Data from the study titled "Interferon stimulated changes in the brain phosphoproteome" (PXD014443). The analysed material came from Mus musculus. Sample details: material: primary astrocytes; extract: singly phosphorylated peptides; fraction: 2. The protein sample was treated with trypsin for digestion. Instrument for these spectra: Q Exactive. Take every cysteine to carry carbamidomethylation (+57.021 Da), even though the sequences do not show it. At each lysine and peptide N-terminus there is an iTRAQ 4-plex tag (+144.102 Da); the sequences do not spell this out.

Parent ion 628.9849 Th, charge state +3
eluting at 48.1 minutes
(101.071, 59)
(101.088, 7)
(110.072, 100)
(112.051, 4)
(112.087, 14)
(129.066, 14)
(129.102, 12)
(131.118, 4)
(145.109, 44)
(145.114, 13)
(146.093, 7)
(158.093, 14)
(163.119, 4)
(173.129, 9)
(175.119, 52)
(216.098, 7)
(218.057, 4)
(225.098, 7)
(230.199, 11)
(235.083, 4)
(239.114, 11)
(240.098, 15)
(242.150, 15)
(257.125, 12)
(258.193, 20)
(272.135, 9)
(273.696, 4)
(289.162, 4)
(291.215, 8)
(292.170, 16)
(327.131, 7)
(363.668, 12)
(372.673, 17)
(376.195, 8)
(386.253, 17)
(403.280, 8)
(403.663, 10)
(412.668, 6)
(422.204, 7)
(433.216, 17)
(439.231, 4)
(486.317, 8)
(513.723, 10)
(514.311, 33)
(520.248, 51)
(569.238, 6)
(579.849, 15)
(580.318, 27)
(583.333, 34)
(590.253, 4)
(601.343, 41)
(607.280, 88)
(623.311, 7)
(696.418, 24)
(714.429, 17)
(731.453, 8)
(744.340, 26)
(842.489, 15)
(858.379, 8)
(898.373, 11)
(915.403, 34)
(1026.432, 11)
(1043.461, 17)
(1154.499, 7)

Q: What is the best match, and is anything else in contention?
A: LQQSLQQGNHSSGSNR, probability 0.99

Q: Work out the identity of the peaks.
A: 175.119 y1 +R; 289.162 y2 +N; 376.195 y3 +S; 433.216 y4 +G; 520.248 y5 +S; 607.280 y6 +S; 744.340 y7 +H; 372.673 y7++; 858.379 y8 +N; 915.403 y9 +G; 1043.461 y10 +Q; 258.193 b1 +L; 386.253 b2 +Q; 514.311 b3 +Q; 601.343 b4 +S; 714.429 b5 +L; 842.489 b6 +Q; 158.093 y1-NH3; 272.135 y2-NH3; 590.253 y6-NH3; 363.668 y7-H2O++; 898.373 y9-NH3; 1026.432 y10-NH3; 513.723 y10-NH3++; 1154.499 y11-NH3; 583.333 b4-H2O; 696.418 b5-H2O; 230.199 a1; 486.317 a3; 623.311 prec-NH3+++; 216.098 int(QS); 225.098 int(HS); 242.150 int(LQ); 257.125 int(QQ); 101.071 immonium Q; 110.072 immonium H; 112.087 immonium R-NH3; 145.109 whole tag